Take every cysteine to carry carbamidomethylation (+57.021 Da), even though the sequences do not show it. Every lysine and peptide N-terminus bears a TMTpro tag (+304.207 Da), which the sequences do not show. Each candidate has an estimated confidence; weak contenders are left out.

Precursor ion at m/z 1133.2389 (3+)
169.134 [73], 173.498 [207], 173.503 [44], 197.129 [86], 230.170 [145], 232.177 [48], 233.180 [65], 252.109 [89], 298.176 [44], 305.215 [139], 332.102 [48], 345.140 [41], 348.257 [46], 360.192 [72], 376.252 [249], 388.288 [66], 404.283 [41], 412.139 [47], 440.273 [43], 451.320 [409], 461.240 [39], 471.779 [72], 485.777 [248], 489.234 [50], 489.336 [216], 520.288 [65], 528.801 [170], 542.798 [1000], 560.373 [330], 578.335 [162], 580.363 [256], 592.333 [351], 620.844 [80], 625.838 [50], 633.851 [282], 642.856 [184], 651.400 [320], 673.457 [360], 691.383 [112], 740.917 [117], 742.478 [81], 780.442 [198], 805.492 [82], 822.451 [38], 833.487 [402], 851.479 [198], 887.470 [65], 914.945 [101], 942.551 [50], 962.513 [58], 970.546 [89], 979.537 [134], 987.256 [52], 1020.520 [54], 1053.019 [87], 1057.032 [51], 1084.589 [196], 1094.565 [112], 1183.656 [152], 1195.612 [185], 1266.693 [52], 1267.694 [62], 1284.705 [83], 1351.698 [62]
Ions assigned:
ion	m/z
y1	451.320
y2	580.363
y3	651.400
y4	780.442
y5	851.479
y6	979.537
y7	1094.565
y8	1195.612
y10	1351.698
b1	376.252
b2	489.336
b3	560.373
b4	673.457
b5	833.487
b6	970.546
b6^2+	485.777
b7	1084.589
b7^2+	542.798
b8	1183.656
b8^2+	592.333
b9	1284.705
b9^2+	642.856
b10^2+	691.383
b11^2+	740.917
b12^2+	822.451
y6-NH3	962.513
b9-H2O	1266.693
b9-H2O^2+	633.851
a1	348.257
a5	805.492
a6	942.551
internal-PV-CO	169.134
internal-PV	197.129
internal-HN	252.109
internal-VTP	298.176
internal-CNG	332.102
internal-TDQ	345.140
internal-PVY	360.192
internal-CHN	412.139
internal-TPVY	461.240
internal-PVYE	489.234
intact tag	305.215
b9-H2O 13C	1267.694
Top candidate: AIALCHNVTPVYECNGVTDQAEAEK (99%)
PTMs: only the fixed ones; Chemical formula: C133[13C]14H235N35[15N]4O48S2; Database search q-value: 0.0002; Order taken from the database: E13-N15, G16-V17

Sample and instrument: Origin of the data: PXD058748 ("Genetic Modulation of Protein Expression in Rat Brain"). Source species: Rattus norvegicus. Sample details: material: whole brain. The proteins underwent trypsin digestion. These are HCD spectra acquired on Orbitrap Fusion.